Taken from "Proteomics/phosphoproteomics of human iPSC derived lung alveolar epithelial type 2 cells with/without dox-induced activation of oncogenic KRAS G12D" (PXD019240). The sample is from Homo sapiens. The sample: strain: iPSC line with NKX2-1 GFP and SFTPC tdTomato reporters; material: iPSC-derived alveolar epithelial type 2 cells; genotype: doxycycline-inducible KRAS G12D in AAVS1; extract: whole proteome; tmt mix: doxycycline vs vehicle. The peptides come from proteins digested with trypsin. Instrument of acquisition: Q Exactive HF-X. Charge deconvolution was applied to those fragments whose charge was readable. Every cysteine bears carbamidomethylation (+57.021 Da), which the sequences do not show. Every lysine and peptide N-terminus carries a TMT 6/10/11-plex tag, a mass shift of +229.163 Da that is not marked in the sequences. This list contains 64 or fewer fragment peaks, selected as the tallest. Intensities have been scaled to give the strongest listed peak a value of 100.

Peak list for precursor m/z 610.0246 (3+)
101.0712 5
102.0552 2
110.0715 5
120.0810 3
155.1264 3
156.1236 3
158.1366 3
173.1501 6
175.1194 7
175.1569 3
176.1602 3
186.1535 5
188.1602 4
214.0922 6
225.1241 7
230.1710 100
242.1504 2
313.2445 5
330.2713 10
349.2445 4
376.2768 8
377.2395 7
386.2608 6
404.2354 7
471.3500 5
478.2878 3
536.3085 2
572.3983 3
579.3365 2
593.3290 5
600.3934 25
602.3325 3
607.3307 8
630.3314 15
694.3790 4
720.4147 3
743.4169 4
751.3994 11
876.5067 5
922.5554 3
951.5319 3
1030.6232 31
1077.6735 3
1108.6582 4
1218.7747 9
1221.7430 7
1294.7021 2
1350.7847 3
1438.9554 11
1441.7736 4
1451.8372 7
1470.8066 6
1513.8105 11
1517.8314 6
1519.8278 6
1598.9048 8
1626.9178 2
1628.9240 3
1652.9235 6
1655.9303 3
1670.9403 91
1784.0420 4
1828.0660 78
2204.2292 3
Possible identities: {"FTELKGTGCK": "90%"}
PTMs: only the fixed ones; Molecular formula: C73[13C]12H141N16[15N]3O22S; Calculated mass: 1827.0533 Da; Precursor mass error: -0.7 ppm; Backbone bonds with an ion: 9 of 9; Taxon: Homo sapiens
Identified fragments: imm(E) (102.06) | imm(F) (120.08) | intact tag (230.17) | a1+ (349.24) | y1+ (376.28) | b1+ (377.24) | b2+ (478.29) | y2+ (536.31) | a3+ (579.34) | y3+ (593.33) | b3+ (607.33) | y4+ (694.38) | b4+ (720.41) | y5+ (751.40) | b5+ (1077.67) | y6+ (1108.66) | y7+ (1221.74) | y8+ (1350.78) | y9+ (1451.84) | precursor+ (1828.07)